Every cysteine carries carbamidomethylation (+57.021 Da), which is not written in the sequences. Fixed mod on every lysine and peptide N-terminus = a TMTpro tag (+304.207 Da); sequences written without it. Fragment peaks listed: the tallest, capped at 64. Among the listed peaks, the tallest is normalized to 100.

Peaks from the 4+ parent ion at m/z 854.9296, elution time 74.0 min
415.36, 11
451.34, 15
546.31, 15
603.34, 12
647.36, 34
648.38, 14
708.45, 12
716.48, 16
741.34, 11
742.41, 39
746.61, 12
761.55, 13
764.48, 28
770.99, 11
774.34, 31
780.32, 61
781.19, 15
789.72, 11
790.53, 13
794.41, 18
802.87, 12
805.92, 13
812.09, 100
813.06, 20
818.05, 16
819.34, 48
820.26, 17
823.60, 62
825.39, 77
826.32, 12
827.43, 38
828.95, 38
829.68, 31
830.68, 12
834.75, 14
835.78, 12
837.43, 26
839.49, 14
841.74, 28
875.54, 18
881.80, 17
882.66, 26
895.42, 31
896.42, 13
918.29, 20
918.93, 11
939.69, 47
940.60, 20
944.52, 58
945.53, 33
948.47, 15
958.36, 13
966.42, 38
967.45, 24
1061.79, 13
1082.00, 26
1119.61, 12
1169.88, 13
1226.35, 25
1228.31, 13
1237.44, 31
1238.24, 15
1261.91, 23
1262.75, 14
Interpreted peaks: 647.36: y5+; 794.41: y6+; 895.42: y7+; 966.42: y8+; 1237.44: y18++; 825.39: y18+++; 603.34: b4+; 716.48: b5+; 829.68: b6+; 944.52: b7+; 939.69: b12++; 1061.79: b14++; 1169.88: b16++; 1226.35: b17++; 1261.91: b18++; 948.47: y8-H2O+; 546.31: y4+ or b3+; 648.38: y5+ iso1; 830.68: b6+ iso1; 896.42: y7+ iso1; 945.53: b7+ iso1; 967.45: y8+ iso1
Proposed sequence: GSPGLLDPCEKDPFDTLATM(ox)TDQQR (high, 99%)
Modified residues: oxidation on M20
Molecular formula: C133[13C]14H236N34[15N]4O50S2
Calculated mass: 3415.6885 Da
Error: +0.2 ppm
Explained intensity: 38%
Bonds covered: 11 of 24
Protein match: Zinc finger RNA-binding protein (ZFR, Q96KR1)
Residues: 983-1007
Organism: Homo sapiens

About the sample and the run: The sample was prepared from Homo sapiens. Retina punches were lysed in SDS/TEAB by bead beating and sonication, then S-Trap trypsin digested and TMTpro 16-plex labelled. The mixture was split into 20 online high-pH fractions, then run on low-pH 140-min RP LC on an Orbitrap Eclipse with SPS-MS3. Sample conditions: material: retina (macular punch inferior to fovea); mixed in multiplex: post-mortem interval 12 h and 18 h, 7 donors; fraction: high pH fraction 26% acetonitrile. Cleaved with trypsin. Run on Orbitrap Eclipse, fragmented with CID. MS2 resolution: low (0.5 m/z tolerance).